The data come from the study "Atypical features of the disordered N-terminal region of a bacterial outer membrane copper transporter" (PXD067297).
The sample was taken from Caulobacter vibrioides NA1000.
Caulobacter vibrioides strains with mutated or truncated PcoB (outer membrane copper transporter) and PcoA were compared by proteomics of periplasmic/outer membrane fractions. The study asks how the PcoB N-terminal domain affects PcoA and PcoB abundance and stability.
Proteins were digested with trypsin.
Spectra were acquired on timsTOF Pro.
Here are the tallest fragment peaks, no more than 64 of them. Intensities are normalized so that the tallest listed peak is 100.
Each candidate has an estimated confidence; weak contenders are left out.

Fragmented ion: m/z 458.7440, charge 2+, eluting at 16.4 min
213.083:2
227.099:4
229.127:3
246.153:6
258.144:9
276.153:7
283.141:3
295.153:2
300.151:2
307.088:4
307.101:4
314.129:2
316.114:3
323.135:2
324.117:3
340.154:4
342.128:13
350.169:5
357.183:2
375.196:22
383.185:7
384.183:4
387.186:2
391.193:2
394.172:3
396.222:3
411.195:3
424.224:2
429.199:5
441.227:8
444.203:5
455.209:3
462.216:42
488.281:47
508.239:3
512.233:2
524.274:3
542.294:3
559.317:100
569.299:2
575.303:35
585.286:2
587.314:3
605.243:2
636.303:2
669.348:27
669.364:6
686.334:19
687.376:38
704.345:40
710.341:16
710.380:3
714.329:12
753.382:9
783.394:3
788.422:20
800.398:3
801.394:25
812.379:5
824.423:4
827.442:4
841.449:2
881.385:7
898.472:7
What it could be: {"GATQAIEAR": "secure, 99%"}
Modified residues: none; Formula: C37H65N13O14; Monoisotopic mass: 915.4774 Da; Mass error: -4.3 ppm; Intensity explained: 39%; From protein: 6,7-dimethyl-8-ribityllumazine synthase 2 (ribH2, Q9A8J4); Species: Caulobacter vibrioides
Matched peaks: 246.153 -> y2; 375.196 -> y3; 488.281 -> y4; 559.317 -> y5; 687.376 -> y6; 788.422 -> y7; 542.294 -> b6; 229.127 -> y2-NH3; 357.183 -> y3-H2O; 669.364 -> y6-H2O; 841.449 -> y8-H2O; 411.195 -> b5-H2O